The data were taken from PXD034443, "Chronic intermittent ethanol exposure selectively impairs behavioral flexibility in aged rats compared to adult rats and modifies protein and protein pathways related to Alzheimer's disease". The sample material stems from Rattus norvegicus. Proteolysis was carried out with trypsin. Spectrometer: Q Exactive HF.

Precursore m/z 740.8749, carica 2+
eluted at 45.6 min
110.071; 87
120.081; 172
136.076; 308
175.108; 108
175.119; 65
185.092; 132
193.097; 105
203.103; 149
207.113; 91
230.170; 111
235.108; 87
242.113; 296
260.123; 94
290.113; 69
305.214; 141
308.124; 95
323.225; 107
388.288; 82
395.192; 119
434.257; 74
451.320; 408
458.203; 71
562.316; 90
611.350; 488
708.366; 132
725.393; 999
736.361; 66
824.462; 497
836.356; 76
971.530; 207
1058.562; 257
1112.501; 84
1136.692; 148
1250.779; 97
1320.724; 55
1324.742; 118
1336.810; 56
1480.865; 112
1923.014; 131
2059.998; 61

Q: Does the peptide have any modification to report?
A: Yes. Modification list: carbamidomethylation on C9 and a TMTpro tag on K10.

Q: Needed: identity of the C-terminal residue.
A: Lysine, K.

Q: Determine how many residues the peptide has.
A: 10 residues.

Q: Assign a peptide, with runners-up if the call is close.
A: TTGYSFVNC(cam)K(tmtpro) (99%)

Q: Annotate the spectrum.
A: imm(F) 120.081; imm(Y) 136.076; a_2 175.108; b_2-H2O 185.092; b_2 203.103; int SF-CO 207.113; int SF 235.108; b_3-H2O 242.113; b_3 260.123; int GYS-H2O 290.113; tag ion 305.214; int GYS 308.124; y_1 451.320; y_2 611.350; y_3-NH3 708.366; y_3 725.393; y_4 824.462; y_5 971.530; y_6 1058.562

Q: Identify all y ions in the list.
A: y1, y2, y3, y4, y5 and y6.

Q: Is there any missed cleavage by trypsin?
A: There are none.